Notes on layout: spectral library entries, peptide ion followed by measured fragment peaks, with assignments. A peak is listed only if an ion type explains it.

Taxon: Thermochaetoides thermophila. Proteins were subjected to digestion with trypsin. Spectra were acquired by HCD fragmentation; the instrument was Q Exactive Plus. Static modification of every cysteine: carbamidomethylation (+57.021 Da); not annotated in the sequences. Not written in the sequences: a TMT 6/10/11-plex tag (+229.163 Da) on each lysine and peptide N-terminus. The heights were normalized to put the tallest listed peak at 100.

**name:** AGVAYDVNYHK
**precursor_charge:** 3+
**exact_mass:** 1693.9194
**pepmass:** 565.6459
110.071 : 14 = Imm-H
136.075 : 33 = Imm-Y
214.118 : 3 = int(VN)
230.169 : 17 = tag ion
257.170 : 29 = y(2)++
279.097 : 8 = int(YD)
301.129 : 3 = int(YH)
301.206 : 4 = b(1)+
338.701 : 10 = y(3)++
350.134 : 4 = int(AYD)
358.228 : 3 = b(2)+
376.274 : 46 = y(1)+
387.209 : 2 = y(4)-NH3++
395.722 : 7 = y(4)++
429.302 : 4 = a(3)+
436.744 : 3 = y(5)-NH3++
445.257 : 8 = y(5)++
457.296 : 18 = b(3)+
495.323 : 2 = y(2)-H2O+
513.333 : 54 = y(2)+
528.333 : 42 = b(4)+
559.644 : 2 = parent-H2O+++
559.971 : 14 = parent-NH3+++
676.397 : 21 = y(3)+
691.396 : 13 = b(5)+
773.414 : 3 = y(4)-NH3+
790.439 : 17 = y(4)+
806.423 : 100 = b(6)+
877.492 : 2 = a(7)+
889.507 : 3 = y(5)+
905.491 : 18 = b(7)+
991.539 : 3 = a(8)+
1004.536 : 4 = y(6)+
1019.534 : 29 = b(8)+
1154.600 : 3 = a(9)+
1182.596 : 6 = b(9)+
Confidence in the match: 99%

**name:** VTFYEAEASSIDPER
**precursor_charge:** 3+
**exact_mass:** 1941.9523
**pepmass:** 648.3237
102.055 : 18 = Imm-E
120.081 : 6 = Imm-F
136.075 : 39 = Imm-Y
173.092 : 7 = int(EA-CO)
175.119 : 19 = y(1)+
183.076 : 5 = int(EA-H2O)
201.087 : 17 = int(EA)
230.170 : 15 = tag ion
293.112 : 6 = int(YE)
329.238 : 6 = b(1)+
384.186 : 11 = y(3)-NH3+
401.213 : 100 = y(3)+
430.285 : 10 = b(2)+
516.240 : 16 = y(4)+
559.342 : 5 = b(3)-H2O+
577.354 : 59 = b(3)+
629.323 : 15 = y(5)+
712.419 : 6 = a(4)+
716.356 : 24 = y(6)+
740.417 : 54 = b(4)+
803.388 : 45 = y(7)+
841.466 : 7 = a(5)+
869.460 : 76 = b(5)+
874.425 : 30 = y(8)+
940.497 : 33 = b(6)+
985.457 : 4 = y(9)-H2O+
1003.476 : 21 = y(9)+
1069.539 : 12 = b(7)+
1074.507 : 6 = y(10)+
Confidence in the match: 99%

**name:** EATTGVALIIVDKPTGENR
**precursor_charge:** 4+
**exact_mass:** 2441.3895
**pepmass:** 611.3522
157.133 : 2 = int(AL-CO)
175.119 : 5 = y(1)+
185.128 : 3 = int(AL)
199.180 : 9 = int(LI-CO)
227.175 : 6 = int(LI)
230.170 : 14 = tag ion
289.161 : 10 = y(2)+
298.212 : 3 = int(ALI)
473.292 : 5 = int(DK)
515.795 : 48 = y(7)++
531.296 : 5 = b(3)+
572.359 : 8 = int(VDK)
573.309 : 24 = y(8)++
576.273 : 2 = y(5)+
622.843 : 56 = y(9)++
632.344 : 5 = b(4)+
670.874 : 3 = y(10)-NH3++
671.355 : 5 = b(5)-H2O+
673.326 : 34 = y(6)+
679.385 : 100 = y(10)++
685.444 : 8 = int(IVDK)
689.366 : 63 = b(5)+
735.927 : 60 = y(11)++
760.440 : 7 = a(6)+
788.435 : 37 = b(6)+
792.469 : 22 = y(12)++
827.988 : 15 = y(13)++
859.471 : 74 = b(7)+
972.555 : 31 = b(8)+
1085.641 : 4 = b(9)+
Confidence in the match: 99%

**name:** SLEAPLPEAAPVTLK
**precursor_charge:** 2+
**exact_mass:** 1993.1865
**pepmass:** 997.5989
169.097 : 3 = int(AP)
227.101 : 3 = int(PE)
230.169 : 34 = tag ion
289.206 : 3 = a(1)+
298.138 : 8 = int(EAP)
298.175 : 3 = int(PVT)
317.201 : 20 = b(1)+
369.176 : 11 = int(PEAA)
376.274 : 31 = y(1)+
402.291 : 9 = a(2)+
430.286 : 18 = b(2)+
489.359 : 13 = y(2)+
508.273 : 3 = int(PLPEA)
531.333 : 10 = a(3)+
559.327 : 95 = b(3)+
577.851 : 5 = y(9)++
579.313 : 4 = int(PLPEAA)
590.406 : 29 = y(3)+
602.370 : 14 = a(4)+
630.364 : 100 = b(4)+
727.418 : 20 = b(5)+
768.513 : 3 = y(5)-H2O+
786.527 : 86 = y(5)+
812.506 : 21 = a(6)+
839.499 : 4 = y(14)++
840.501 : 80 = b(6)+
857.564 : 20 = y(6)+
928.602 : 19 = y(7)+
988.598 : 15 = parent-H2O++
1038.603 : 3 = a(8)+
1057.643 : 6 = y(8)+
1066.594 : 15 = b(8)+
1109.637 : 3 = a(9)+
1137.633 : 14 = b(9)+
1154.695 : 88 = y(9)+
1208.670 : 27 = b(10)+
1267.779 : 4 = y(10)+
1268.778 : 4 = y(10)+ M+1
1346.813 : 3 = y(11)-H2O+
1364.831 : 55 = y(11)+
1404.791 : 6 = b(12)+
1435.864 : 17 = y(12)+
1505.836 : 4 = b(13)+
1564.907 : 7 = y(13)+
Confidence in the match: 99%

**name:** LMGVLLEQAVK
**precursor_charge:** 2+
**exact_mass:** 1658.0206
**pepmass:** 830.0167
230.170 : 100 = tag ion
315.258 : 15 = a(1)+
343.254 : 36 = b(1)+
376.275 : 95 = y(1)+
474.294 : 20 = b(2)+
475.342 : 23 = y(2)+
531.318 : 14 = b(3)+
546.380 : 18 = y(3)+
602.391 : 14 = a(4)+
630.383 : 32 = b(4)+
674.440 : 16 = y(4)+
743.469 : 39 = b(5)+
821.509 : 16 = parent-NH3++
856.553 : 26 = b(6)+
916.563 : 26 = y(6)+
985.595 : 27 = b(7)+
1029.649 : 30 = y(7)+
1113.659 : 16 = b(8)+
1184.684 : 23 = b(9)+
1185.733 : 25 = y(9)+
1316.776 : 30 = y(10)+
Confidence in the match: 99%